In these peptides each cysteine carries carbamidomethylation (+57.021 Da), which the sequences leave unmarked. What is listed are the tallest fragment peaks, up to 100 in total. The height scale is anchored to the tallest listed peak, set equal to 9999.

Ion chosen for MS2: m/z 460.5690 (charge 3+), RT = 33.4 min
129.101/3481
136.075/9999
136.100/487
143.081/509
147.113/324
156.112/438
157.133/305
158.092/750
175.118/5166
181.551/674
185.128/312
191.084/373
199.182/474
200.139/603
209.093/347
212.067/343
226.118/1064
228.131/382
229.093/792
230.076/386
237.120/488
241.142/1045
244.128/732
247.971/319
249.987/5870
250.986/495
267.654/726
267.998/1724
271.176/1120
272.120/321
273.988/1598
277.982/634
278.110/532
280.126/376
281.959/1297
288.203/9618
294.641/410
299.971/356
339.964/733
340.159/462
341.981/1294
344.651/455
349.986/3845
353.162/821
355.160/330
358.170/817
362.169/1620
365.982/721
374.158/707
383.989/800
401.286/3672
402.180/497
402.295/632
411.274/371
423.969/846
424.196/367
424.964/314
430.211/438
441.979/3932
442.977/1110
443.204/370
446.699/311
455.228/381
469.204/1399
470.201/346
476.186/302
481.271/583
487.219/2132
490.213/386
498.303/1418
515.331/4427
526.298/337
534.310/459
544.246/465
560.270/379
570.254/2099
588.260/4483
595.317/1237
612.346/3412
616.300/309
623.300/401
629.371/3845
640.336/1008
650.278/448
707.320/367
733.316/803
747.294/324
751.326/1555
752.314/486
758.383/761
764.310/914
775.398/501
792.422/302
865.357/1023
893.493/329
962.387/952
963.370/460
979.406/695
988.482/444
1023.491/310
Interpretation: GGDKETYNNIIR, probability 99%
PTMs: none
Error: +0.8 ppm
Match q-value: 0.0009
Protein: Mucin-5AC (MUC5AC, P98088)
Species: Homo sapiens
Termini: one end was not made by the enzyme
Residues the ladder does not order: G1-D3
Assigned peaks: 136.075 immonium Y | 158.092 y1-NH3 | 175.118 y1 | 200.139 internal-NI-CO | 212.067 b3-H2O | 228.131 internal-NI | 229.093 internal-NN | 230.076 b3 | 244.128 internal-DK | 271.176 y2-NH3 | 288.203 y2 | 294.641 b6^2 | 340.159 b4-H2O | 358.170 b4 | 401.286 y3 | 469.204 b5-H2O | 487.219 b5 | 490.213 b9^2 | 498.303 y4-NH3 | 515.331 y4 | 560.270 a6 | 570.254 b6-H2O | 588.260 b6 | 612.346 y5-NH3 | 629.371 y5 | 733.316 b7-H2O | 751.326 b7 | 775.398 y6-NH3 | 792.422 y6 | 865.357 b8 | 893.493 y7 | 962.387 b9-NH3 | 979.406 b9

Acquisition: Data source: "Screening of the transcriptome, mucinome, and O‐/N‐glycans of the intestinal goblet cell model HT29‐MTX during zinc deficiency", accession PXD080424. Sample species: Homo sapiens. Proteins were subjected to digestion with trypsin. Instrument: Orbitrap Eclipse; fragmentation: HCD.